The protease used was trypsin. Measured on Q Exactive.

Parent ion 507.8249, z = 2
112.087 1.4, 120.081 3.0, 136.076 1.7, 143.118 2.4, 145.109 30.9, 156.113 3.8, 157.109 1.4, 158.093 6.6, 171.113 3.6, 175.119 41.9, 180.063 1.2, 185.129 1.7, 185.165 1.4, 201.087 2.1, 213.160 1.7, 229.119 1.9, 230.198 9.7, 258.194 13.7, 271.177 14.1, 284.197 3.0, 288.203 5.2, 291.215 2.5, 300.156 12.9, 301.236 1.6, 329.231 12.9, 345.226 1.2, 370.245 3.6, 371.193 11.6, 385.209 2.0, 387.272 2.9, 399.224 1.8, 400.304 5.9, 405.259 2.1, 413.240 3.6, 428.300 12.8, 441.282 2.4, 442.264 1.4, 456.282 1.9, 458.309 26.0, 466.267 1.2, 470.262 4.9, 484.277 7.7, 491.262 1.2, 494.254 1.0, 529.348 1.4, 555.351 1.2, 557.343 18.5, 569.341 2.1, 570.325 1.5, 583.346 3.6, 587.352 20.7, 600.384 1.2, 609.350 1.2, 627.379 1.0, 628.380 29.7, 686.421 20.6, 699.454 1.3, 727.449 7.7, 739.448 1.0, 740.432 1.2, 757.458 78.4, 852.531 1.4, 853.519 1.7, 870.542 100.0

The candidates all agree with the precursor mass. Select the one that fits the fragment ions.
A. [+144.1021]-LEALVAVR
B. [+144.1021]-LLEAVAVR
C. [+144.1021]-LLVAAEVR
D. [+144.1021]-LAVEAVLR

Choice D, [+144.1021]-LAVEAVLR.

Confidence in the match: 0.99
Identified fragments:
y1 175.119
y2 288.203
y3 387.272
y4 458.309
y5 587.352
y6 686.421
y7 757.458
b1 258.194
b2 329.231
b3 428.300
b4 557.343
b5 628.380
b6 727.449
y1-H2O 157.109
y1-NH3 158.093
y2-NH3 271.177
y3-NH3 370.245
y4-NH3 441.282
y5-H2O 569.341
y5-NH3 570.325
y7-H2O 739.448
y7-NH3 740.432
a1 230.198
a2 301.236
a3 400.304
a4 529.348
a5 600.384
a6 699.454
internal-AV-CO 143.118
internal-AV 171.113
internal-VL-CO 185.165
internal-EA 201.087
internal-VL 213.160
internal-VE 229.119
internal-AVL 284.197
internal-AVE 300.156
internal-AVEA 371.193
internal-VEAV 399.224
internal-EAVL 413.240
immonium R-NH3 112.087
whole tag 145.109